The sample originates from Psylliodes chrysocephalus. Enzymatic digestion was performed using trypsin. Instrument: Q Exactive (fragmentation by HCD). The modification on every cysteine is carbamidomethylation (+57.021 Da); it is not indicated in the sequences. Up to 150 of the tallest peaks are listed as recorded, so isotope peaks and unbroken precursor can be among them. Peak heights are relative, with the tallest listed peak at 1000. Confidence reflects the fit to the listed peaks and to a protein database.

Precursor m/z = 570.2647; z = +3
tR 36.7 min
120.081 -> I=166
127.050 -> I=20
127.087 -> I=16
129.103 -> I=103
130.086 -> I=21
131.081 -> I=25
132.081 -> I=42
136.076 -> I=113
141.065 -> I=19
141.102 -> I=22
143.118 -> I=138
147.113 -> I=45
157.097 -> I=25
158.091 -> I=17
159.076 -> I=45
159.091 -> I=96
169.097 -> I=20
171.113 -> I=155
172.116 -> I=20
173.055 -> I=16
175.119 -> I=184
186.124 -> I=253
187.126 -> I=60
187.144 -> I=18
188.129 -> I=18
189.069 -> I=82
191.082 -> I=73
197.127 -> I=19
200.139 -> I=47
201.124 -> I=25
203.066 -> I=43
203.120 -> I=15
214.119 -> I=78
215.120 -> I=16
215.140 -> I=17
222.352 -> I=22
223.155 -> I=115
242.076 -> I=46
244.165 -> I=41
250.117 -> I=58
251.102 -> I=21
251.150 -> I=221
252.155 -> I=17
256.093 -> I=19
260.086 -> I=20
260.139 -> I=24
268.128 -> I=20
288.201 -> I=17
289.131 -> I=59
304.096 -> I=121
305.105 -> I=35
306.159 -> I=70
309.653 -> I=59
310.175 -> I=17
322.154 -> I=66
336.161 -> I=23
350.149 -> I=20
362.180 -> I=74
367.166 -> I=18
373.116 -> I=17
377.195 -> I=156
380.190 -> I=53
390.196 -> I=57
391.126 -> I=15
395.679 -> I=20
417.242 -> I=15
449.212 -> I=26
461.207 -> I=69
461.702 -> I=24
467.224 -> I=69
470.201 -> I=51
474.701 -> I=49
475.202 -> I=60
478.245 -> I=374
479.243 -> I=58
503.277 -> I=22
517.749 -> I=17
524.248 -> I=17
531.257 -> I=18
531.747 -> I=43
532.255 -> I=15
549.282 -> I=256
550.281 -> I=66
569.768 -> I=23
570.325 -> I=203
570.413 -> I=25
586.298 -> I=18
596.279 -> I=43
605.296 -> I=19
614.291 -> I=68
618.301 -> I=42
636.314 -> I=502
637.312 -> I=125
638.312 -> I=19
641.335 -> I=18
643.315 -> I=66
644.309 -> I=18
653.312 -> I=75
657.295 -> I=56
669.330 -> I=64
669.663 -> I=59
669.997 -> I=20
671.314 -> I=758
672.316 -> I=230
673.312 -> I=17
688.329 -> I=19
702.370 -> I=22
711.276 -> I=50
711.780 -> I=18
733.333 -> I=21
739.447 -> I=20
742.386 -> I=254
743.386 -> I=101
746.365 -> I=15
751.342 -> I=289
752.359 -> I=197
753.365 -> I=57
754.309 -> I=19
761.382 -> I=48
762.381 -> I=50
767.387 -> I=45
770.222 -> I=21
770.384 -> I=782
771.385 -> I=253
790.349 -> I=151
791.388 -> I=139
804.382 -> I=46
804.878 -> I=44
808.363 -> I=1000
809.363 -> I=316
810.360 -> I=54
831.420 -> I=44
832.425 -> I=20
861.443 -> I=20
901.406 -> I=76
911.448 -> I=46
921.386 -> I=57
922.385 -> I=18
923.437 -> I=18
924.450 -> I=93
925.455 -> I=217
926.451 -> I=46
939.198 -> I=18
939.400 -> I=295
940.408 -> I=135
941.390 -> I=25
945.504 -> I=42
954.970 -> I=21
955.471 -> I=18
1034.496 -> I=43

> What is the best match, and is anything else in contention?
HLESFGVMGDSATAMR, near certain, 99%

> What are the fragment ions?
808.363 = y8, 770.384 = b7, 671.314 = b6, 636.314 = y6, 478.245 = y4, 809.363 = y8 isotope, 939.400 = y9, 751.342 = y7, 549.282 = y5, 742.386 = a7, 771.385 = b7 isotope, 672.316 = b6 isotope, 251.150 = b2, 175.119 = y1, 120.081 = immonium F, 377.195 = y3, 790.349 = y8-H2O, 940.408 = y9 isotope, 637.312 = y6 isotope, 304.096 = internal-MGD, 223.155 = a2, 129.103 = internal-GV-CO, 743.386 = a7 isotope, 189.069 = internal-MG, 362.180 = b3-H2O, 306.159 = y2, 467.224 = b4, 614.291 = b5, 643.315 = a6, 550.281 = y5 isotope, 289.131 = y2-NH3, 309.653 = y6-H2O²⁺, 921.386 = y9-H2O, 810.360 = y8 2nd isotope, 380.190 = b3, 470.201 = y9²⁺, 242.076 = internal-GDS-H2O, 159.076 = internal-SA, 203.066 = internal-DS, 596.279 = b5-H2O, 618.301 = y6-H2O, 449.212 = b4-H2O, 131.081 = internal-SA-CO, 157.097 = internal-GV, 336.161 = b6²⁺, 733.333 = y7-H2O, 395.679 = y8-H2O²⁺, 260.086 = internal-GDS, 638.312 = y6 2nd isotope, 141.065 = internal-SA-H2O, 367.166 = y7-H2O²⁺, 586.298 = a5, 922.385 = y9-H2O isotope, 158.091 = y1-NH3, 252.155 = b2 isotope, 173.055 = internal-GD, 391.126 = internal-MGDS

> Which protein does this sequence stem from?
Tyrosinase copper-binding domain-containing protein (PSYICH_LOCUS2862, A0A9P0CNQ5), residues 382 to 397 (other genes whose proteins hold it: 2).

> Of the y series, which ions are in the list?
y1, y2, y3, y4, y5, y6, y7, y8 and y9.